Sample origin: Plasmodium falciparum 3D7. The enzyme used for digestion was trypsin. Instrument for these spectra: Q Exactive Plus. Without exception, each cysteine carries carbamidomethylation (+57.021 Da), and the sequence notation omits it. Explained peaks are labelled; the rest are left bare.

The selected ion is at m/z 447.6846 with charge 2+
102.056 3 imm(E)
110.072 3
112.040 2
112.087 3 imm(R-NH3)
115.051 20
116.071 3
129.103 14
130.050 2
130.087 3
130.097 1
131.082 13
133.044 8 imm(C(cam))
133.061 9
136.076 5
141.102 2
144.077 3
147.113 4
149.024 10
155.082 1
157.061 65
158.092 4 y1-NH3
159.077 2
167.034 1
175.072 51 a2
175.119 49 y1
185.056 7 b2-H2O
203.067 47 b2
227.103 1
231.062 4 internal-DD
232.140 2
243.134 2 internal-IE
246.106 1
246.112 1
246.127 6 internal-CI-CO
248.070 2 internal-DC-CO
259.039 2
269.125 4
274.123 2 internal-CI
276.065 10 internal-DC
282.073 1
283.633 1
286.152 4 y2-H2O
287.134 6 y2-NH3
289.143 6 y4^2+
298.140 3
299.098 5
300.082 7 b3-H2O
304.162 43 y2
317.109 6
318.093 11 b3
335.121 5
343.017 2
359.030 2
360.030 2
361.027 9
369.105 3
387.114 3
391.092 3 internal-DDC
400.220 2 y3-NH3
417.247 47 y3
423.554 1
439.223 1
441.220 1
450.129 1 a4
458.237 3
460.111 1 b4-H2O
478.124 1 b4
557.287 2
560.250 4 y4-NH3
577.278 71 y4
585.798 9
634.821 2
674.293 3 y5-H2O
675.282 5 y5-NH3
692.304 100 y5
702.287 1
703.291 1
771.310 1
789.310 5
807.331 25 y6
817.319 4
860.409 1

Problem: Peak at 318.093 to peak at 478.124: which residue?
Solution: A gap of 160.031 fits cysteine (C) with carbamidomethylation, residue mass 160.031.

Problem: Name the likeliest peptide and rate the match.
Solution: SDDCIER
Probability correct: 0.99
Other contenders: none

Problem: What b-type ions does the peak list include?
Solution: b2, b3 and b4.

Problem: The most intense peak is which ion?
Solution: Assignment for m/z 692.304: y5, i.e. the last 5 residues (DCIER), charge 1+.

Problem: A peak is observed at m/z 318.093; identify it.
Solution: The peak at m/z 318.093 is the ion b3, which here means the first 3 residues (SDD), charge 1+.

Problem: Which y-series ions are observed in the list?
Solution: y1, y2, y3, y4, y5 and y6.